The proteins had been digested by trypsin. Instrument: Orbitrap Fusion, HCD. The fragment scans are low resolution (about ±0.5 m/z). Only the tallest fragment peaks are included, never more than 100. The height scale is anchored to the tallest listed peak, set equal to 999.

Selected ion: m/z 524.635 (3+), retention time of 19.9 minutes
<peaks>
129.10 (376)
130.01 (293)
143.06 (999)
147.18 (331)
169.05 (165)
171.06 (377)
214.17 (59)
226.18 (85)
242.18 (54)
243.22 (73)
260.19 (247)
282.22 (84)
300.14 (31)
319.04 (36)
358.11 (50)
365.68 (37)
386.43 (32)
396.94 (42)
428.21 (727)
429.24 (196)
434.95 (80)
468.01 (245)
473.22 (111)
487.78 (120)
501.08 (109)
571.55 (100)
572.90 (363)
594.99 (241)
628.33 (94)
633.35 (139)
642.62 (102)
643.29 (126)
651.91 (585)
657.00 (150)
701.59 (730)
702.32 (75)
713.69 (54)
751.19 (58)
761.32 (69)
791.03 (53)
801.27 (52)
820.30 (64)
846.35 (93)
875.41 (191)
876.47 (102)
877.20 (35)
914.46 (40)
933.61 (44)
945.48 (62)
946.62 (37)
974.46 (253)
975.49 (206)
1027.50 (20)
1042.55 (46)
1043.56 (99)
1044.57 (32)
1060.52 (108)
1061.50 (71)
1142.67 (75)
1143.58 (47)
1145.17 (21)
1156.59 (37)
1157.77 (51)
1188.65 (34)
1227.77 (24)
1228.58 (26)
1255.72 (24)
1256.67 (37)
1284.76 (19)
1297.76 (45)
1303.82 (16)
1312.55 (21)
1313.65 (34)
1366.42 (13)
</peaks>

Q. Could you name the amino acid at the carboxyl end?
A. K = lysine.

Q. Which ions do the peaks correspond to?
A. 147.18: y1 +K; 260.19: y2 +L; 428.21: y4 +PA; 846.35: y7 +FRD; 945.48: y8 +V; 473.22: y8^2; 1060.52: y9 +D; 1188.65: y10 +K; 594.99: y10^2; 651.91: y11^2 +N; 434.95: y11^3; 701.59: y12^2 +V; 468.01: y12^3; 501.08: y13^3 +V; 171.06: b2 +AV; 572.90: b10^2; 1312.55: b12 +PA; 657.00: b12^2; 129.10: y1-H2O; 243.22: y2-NH3; 1042.55: y9-H2O; 1043.56: y9-NH3; 143.06: a2; 643.29: y11-NH3^2 or y11-H2O^2; 429.24: y4 isotope; 946.62: y8 isotope; 1044.57: y9-NH3 isotope; 1061.50: y9 isotope

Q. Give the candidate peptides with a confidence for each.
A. AVVNKDVFRDPALK
Conf.: 99%
Alternative assignments: nothing close

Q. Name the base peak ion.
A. The peak at m/z 143.06 comes from a2, that is, the first 2 residues (AV), charge 1+, minus CO.

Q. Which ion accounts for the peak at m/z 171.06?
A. m/z 171.06 is due to b2, that is, the first 2 residues (AV), charge 1+.

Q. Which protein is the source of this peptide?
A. 60S ribosomal protein L27 (rpl27.L, A0A1L8ETY8), residues 94 to 107; number of other genes with the same peptide: 1.

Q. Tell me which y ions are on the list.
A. y1, y2, y4, y7, y8, y9, y10, y11, y12 and y13.